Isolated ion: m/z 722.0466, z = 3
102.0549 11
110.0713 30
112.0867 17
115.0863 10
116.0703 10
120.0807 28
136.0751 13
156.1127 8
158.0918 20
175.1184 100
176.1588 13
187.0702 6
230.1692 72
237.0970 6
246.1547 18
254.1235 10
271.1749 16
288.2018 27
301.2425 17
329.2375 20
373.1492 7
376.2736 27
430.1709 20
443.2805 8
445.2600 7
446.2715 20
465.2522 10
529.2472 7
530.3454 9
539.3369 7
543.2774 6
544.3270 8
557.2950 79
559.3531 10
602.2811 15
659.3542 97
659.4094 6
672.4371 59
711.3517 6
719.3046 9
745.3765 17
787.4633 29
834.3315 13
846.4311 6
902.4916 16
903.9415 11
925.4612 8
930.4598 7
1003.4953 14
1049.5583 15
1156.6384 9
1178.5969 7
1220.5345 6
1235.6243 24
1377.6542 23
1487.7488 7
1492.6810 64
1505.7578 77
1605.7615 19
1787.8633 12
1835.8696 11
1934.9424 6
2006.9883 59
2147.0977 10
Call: [TMT6plex]-VNTDNRGEFDDLISALR (99%)
Modifications: a TMT 6/10/11-plex tag on the N-terminus | Elemental formula: C89[13C]4H151N26[15N]O32 | Theoretical neutral mass: 2163.1123 Da | Matched intensity: 63% | Bonds covered: 14 of 16 | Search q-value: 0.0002 | Protein: Uncharacterized protein (NEMVEDRAFT_v1g247373, A7STU3) | Residues: 1103-1119
Fragment annotation: 175.1184 -> y1; 288.2018 -> y2; 446.2715 -> y4; 559.3531 -> y5; 672.4371 -> y6; 787.4633 -> y7; 902.4916 -> y8; 1049.5583 -> y9; 1178.5969 -> y10; 1235.6243 -> y11; 1505.7578 -> y13; 1835.8696 -> y16; 329.2375 -> b1; 443.2805 -> b2; 544.3270 -> b3; 659.3542 -> b4; 465.2522 -> b6 2+; 1377.6542 -> b10; 1492.6810 -> b11; 1605.7615 -> b12; 158.0918 -> y1-NH3; 271.1749 -> y2-NH3; 1487.7488 -> y13-H2O; 1787.8633 -> b14-H2O; 301.2425 -> a1; 187.0702 -> internal-GE; 102.0549 -> E immonium; 112.0867 -> R-NH3 immonium; 120.0807 -> F immonium; 230.1692 -> cleaved tag

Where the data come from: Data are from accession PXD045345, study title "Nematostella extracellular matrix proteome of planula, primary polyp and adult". Taxon: Nematostella vectensis. Recorded for this sample: material: decellularized mesoglea (extracellular matrix). The enzyme used for digestion was trypsin. The instrument was Q Exactive.